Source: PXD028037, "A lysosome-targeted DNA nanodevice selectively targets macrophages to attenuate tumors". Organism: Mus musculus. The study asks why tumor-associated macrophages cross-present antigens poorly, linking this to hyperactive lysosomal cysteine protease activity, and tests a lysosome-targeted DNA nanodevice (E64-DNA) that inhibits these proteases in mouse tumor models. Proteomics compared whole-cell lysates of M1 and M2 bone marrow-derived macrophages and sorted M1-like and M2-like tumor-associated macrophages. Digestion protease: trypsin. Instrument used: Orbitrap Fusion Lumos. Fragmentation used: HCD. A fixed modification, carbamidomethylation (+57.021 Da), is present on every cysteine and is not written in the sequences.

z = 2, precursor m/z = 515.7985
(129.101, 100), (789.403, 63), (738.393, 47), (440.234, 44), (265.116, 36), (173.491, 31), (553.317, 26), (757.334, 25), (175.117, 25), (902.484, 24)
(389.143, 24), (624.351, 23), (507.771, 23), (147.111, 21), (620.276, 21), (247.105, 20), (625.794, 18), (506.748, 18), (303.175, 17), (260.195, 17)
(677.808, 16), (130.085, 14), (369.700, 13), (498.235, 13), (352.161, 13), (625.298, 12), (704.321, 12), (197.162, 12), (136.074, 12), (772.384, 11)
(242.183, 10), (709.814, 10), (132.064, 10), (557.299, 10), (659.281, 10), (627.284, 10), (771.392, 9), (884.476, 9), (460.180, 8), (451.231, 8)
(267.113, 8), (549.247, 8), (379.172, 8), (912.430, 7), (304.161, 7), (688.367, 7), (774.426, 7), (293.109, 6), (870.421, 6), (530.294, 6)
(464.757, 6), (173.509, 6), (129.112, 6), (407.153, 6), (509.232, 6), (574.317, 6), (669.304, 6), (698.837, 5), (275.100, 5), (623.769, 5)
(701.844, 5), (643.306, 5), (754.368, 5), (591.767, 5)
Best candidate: KITNANELK, confident
Theoretical neutral mass: 1029.5819 Da
Share of listed intensity explained: 28%
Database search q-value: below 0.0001
Protein's organism: Mus musculus
Fragment matches: 147.111 -> y1 +K, 260.195 -> y2 +L, 574.317 -> y5 +ANE, 789.403 -> y7 +TN, 902.484 -> y8 +I, 242.183 -> b2 +KI, 771.392 -> b7, 884.476 -> b8 +L, 129.101 -> y1-H2O, 130.085 -> y1-NH3, 754.368 -> b7-NH3